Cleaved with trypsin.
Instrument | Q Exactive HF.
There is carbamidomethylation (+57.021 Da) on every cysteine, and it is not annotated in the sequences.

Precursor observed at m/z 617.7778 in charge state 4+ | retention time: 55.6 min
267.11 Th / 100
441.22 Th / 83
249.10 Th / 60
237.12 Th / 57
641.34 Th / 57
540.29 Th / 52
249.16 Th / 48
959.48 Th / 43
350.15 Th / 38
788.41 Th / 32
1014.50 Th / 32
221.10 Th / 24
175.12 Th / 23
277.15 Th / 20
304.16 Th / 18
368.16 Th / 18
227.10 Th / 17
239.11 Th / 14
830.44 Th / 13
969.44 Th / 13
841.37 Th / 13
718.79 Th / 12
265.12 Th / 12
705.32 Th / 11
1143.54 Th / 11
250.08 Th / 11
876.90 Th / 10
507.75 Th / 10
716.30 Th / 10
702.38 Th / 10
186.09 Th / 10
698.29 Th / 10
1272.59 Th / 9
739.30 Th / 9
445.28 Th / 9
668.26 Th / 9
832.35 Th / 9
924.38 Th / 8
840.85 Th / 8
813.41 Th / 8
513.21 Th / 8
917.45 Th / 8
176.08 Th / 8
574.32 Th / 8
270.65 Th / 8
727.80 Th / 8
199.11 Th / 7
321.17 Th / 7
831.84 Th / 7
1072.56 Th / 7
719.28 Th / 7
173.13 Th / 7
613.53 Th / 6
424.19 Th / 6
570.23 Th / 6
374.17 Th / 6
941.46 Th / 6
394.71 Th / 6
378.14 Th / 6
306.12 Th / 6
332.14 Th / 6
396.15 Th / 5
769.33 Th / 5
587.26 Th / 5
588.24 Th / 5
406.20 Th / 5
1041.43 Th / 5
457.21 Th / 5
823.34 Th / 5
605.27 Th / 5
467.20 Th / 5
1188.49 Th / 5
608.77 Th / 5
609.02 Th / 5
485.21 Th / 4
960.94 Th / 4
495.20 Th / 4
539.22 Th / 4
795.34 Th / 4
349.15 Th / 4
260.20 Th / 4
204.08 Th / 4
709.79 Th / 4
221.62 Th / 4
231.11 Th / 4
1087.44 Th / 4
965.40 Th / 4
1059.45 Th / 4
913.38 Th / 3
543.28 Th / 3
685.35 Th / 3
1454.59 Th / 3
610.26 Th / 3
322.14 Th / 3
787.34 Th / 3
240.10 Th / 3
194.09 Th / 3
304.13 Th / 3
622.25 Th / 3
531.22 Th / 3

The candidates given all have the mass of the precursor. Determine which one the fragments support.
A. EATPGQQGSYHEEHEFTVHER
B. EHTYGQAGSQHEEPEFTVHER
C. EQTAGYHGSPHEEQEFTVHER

Choice B, EHTYGQAGSQHEEPEFTVHER.

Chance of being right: 99%
Explained peaks:
m/z 175.12: y1+
m/z 186.09: int. GQ
m/z 199.11: int. EP-CO
m/z 227.10: int. EP
m/z 237.12: int. TY-CO
m/z 239.11: a2+
m/z 249.10: b2-H2O+
m/z 265.12: int. TY
m/z 267.11: b2+
m/z 270.65: y4++
m/z 304.16: y2+
m/z 321.17: y5++
m/z 349.15: int. YGQ
m/z 350.15: b3-H2O+
m/z 368.16: b3+
m/z 374.17: int. PEF
m/z 378.14: int. HEE-H2O
m/z 394.71: y6++
m/z 396.15: int. HEE
m/z 424.19: y3-NH3+
m/z 441.22: y3+
m/z 507.75: y8++
m/z 513.21: b4-H2O+
m/z 531.22: b4+
m/z 540.29: y4+
m/z 570.23: b5-H2O+
m/z 588.24: b5+
m/z 613.53: parent-NH3++++
m/z 641.34: y5+
m/z 698.29: b6-H2O+
m/z 705.32: y11++
m/z 716.30: b6+
m/z 718.79: b13-H2O++
m/z 719.28: b13-NH3++
m/z 727.80: b13++
m/z 769.33: b7-H2O+
m/z 787.34: b7+
m/z 788.41: y6+
m/z 831.84: b15-H2O++
m/z 832.35: b15-H2O++ isotope
m/z 840.85: b15++
m/z 876.90: y15++
m/z 913.38: b9-H2O+
m/z 917.45: y7+
m/z 969.44: y17++
m/z 1014.50: y8+
m/z 1041.43: b10-H2O+
m/z 1059.45: b10+
m/z 1143.54: y9+
m/z 1272.59: y10+
m/z 1454.59: b13+